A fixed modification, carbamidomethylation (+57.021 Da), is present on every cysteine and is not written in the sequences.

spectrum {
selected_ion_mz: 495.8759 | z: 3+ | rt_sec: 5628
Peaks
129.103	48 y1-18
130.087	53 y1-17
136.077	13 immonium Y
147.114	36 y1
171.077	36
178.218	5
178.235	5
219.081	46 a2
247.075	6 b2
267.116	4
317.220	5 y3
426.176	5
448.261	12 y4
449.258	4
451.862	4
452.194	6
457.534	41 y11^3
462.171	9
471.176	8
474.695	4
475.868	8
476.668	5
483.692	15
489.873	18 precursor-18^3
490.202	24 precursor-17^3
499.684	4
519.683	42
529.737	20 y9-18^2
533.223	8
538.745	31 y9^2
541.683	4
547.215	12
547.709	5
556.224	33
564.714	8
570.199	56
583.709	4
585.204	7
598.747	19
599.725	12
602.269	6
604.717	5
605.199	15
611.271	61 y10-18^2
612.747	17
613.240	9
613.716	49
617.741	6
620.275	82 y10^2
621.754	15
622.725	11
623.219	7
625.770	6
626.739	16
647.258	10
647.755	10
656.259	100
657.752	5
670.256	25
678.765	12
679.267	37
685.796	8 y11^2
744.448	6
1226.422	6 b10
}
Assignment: DMYSFLQDMGLK + a calcium ion in place of two protons (+37.947 Da) (site open)
Assignment confidence: very likely, 90%
Protein's organism: Bos taurus
Precursor neutral mass: 1484.606 Da

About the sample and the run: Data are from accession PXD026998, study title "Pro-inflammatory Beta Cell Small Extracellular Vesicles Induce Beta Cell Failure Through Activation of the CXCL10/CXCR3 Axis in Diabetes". Origin (species): Mus musculus. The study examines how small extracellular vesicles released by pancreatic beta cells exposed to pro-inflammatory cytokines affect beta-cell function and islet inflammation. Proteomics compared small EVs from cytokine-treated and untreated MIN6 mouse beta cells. Sample details: strain: MIN6; material: small extracellular vesicles from beta cells. The digest was prepared with trypsin. The peptide ions were fragmented by HCD; the mass spectrometer was Orbitrap Fusion Lumos.